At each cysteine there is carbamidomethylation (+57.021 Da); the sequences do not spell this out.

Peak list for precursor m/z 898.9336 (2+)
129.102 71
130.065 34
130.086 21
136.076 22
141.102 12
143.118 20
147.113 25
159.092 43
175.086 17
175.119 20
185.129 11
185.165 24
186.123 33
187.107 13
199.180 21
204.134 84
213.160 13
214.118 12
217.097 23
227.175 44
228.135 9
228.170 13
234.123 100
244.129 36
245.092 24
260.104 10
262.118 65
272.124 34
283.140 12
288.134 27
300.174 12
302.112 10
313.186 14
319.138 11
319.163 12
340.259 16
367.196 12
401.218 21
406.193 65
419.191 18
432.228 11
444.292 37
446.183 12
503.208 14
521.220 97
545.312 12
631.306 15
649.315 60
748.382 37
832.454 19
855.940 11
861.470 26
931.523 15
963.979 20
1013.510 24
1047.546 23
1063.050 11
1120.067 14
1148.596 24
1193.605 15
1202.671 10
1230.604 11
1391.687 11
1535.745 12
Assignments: 129.102 -> y(1)-18; 130.086 -> y(1)-17; 147.113 -> y(1); 159.092 -> imm. W; 185.165 -> LV-28 internal; 186.123 -> y(2)-18; 187.107 -> y(2)-17; 204.134 -> y(2); 213.160 -> LV internal; 228.170 -> VK internal; 234.123 -> a(2); 244.129 -> KN(+0.98) internal; 245.092 -> b(2)-17; 262.118 -> b(2); 288.134 -> WT internal; 302.112 -> b(3)-17; 319.138 -> b(3); 319.163 -> y(3); 401.218 -> TWL internal; 406.193 -> y(4); 503.208 -> y(5)-18; 521.220 -> y(5); 631.306 -> y(6)-18; 649.315 -> y(6); 748.382 -> y(7); 861.470 -> y(8); 1047.546 -> y(9); 1148.596 -> y(10); 1535.745 -> y(14)
Best match: NFGSGWTWLVKN(+0.98)SDGK (prob. 99%)
Modified residues: deamidation on N12
Error: -0.2 ppm
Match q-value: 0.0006
Protein match: Superoxide dismutase [Fe] (sodB, P0AGD5)
Measured neutral mass: 1795.853 Da
Order not fixed by the main ion series: N1-F2, S4-W6

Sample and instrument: This one is from Escherichia coli. Digest: trypsin. Instrument: Q Exactive; fragmentation: HCD.